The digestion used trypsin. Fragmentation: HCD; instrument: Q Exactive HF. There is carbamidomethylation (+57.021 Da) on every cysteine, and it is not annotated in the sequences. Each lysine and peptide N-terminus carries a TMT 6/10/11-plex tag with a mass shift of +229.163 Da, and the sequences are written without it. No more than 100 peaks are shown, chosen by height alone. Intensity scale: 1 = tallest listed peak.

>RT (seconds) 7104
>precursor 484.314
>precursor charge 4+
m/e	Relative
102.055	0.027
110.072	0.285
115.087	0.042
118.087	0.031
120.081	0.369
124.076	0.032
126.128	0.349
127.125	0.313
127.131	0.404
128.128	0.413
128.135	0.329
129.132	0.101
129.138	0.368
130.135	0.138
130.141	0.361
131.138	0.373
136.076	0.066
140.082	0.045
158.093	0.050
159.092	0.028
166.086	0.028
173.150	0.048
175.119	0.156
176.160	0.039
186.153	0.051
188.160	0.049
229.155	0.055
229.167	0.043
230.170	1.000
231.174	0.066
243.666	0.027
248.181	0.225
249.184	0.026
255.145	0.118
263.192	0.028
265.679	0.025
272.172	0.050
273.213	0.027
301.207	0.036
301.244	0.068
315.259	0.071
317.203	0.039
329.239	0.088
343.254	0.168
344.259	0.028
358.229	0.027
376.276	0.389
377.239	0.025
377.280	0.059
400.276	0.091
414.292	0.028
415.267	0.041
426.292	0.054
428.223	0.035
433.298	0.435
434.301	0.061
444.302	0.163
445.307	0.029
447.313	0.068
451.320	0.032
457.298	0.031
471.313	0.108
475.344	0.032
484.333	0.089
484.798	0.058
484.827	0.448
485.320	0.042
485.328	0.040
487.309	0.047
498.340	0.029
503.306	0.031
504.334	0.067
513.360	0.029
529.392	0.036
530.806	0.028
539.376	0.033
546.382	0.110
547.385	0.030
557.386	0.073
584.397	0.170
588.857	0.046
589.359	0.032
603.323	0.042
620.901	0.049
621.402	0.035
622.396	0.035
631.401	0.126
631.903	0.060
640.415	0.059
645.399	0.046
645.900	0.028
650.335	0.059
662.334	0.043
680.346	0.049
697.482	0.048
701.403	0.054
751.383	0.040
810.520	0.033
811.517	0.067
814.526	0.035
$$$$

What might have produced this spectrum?
1) ITIHTARPGIVIGK (0.99)

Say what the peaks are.
110.072: imm(H) | 126.128: reporter | 127.125: reporter | 127.131: reporter | 128.128: reporter | 128.135: reporter | 129.132: reporter | 129.138: reporter | 130.135: reporter | 130.141: reporter | 131.138: reporter | 230.170: tag ion | 231.174: tag ion isotope | 315.259: a1 | 343.254: b1 | 344.259: b1 isotope | 376.276: y1 | 377.280: y1 isotope | 426.292: b2-H2O | 433.298: y2 | 434.301: y2 isotope | 444.302: b2 | 445.307: b2 isotope | 503.306: b7-NH3++ | 529.392: a3 | 539.376: b3-H2O | 546.382: y3 | 547.385: y3 isotope | 557.386: b3 | 588.857: b9++ | 589.359: b9++ isotope | 620.901: y10++ | 621.402: y10++ isotope | 645.399: b10++ | 645.900: b10++ isotope